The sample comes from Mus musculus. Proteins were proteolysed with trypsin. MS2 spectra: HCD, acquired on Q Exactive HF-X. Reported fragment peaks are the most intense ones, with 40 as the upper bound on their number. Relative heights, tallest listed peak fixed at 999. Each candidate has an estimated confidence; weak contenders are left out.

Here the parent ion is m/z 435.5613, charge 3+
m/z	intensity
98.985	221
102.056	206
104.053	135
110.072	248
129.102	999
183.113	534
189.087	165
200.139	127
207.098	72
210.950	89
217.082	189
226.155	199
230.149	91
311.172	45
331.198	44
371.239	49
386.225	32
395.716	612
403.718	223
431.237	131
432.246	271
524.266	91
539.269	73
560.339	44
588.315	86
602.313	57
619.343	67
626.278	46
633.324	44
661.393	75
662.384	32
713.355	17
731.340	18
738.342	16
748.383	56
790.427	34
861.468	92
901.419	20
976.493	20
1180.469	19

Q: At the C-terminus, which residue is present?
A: Threonine, written T.

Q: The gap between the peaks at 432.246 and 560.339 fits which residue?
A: For a gap of 128.093, the match is lysine (K), with residue mass 128.095.

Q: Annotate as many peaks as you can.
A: y(2) +ST 207.098; y(4) +PK 432.246; y(5) +K 560.339; y(6) +T 661.393; y(6)^2+ 331.198; y(7) +E 790.427; y(7)^2+ 395.716; y(8) +A 861.468; y(8)^2+ 431.237; y(9) +D 976.493; y(10)^2+ +T 539.269; y(1)-18 102.056; y(2)-18 189.087; b(3)-18 311.172; b(6)-18 626.278; a(2) 200.139

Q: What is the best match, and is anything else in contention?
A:
#1 QVTDAETKPKST, very high, 99%

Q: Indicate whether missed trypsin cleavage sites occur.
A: The missed-cleavage count is 1, with no cut after K10.

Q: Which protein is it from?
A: Mitotic checkpoint protein BUB3 (Bub3, Q9WVA3), residues 315 to 326.

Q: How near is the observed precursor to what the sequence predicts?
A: The error is +0.1 ppm, given a calculated m/z of 435.5613.

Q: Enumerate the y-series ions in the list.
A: y2, y4, y5, y6, y7, y8, y9 and y10.